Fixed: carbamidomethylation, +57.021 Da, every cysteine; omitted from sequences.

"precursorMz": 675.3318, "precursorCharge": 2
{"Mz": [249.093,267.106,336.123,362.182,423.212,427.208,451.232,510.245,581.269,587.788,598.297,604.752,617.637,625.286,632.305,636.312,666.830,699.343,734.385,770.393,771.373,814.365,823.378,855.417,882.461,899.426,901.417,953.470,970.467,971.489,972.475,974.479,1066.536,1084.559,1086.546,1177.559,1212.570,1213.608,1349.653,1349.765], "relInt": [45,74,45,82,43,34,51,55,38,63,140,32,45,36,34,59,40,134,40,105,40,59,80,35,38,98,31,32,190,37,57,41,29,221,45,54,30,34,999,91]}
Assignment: HELAEATASQHR
Estimated confidence: confident
Could also be: none in contention
Modifications: none | Elemental formula: C55H88N20O20 | Calculated monoisotopic mass: 1348.6484 Da | Intensity explained: 65% | Bonds covered: 8 of 11 | Protein match: Nuclear mitotic apparatus protein 1 (Numa1, E9Q7G0) | Position in protein: 781-792 | Organism: Mus musculus | Residues whose order the peaks leave open: S9-R12
Peak labels: prec at 1349.653 | y9 at 970.467 | y5 at 598.297 | y6 at 699.343 | y7 at 770.393 | y8 at 899.426 | b3-18 at 362.182 | b8 at 823.378 | b2 at 267.106 | y4-17 at 510.245 | b4 at 451.232 | b2-18 at 249.093 | y3-17 at 423.212 | prec-17^2 at 666.830 | y5-17 at 581.269 | y11 at 1212.570 | y10-17 at 1066.536

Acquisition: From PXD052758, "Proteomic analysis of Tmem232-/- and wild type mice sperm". The sample was taken from Mus musculus. The study asks how loss of the transmembrane protein TMEM232 causes immotile, malformed sperm and male infertility in mice. Sperm from caudal epididymides of three Tmem232 knockout and three wild-type adult mice were compared by TMT-labelled quantitative proteomics. Conditions of this sample: material: sperm from caudal epididymis; time: 8 weeks old; multiplexed genotypes: Tmem232 knockout and wild type. Proteins were subjected to digestion with trypsin. Tandem mass spectra were obtained on timsTOF Pro. Charge deconvolution was applied to those fragments whose charge was readable.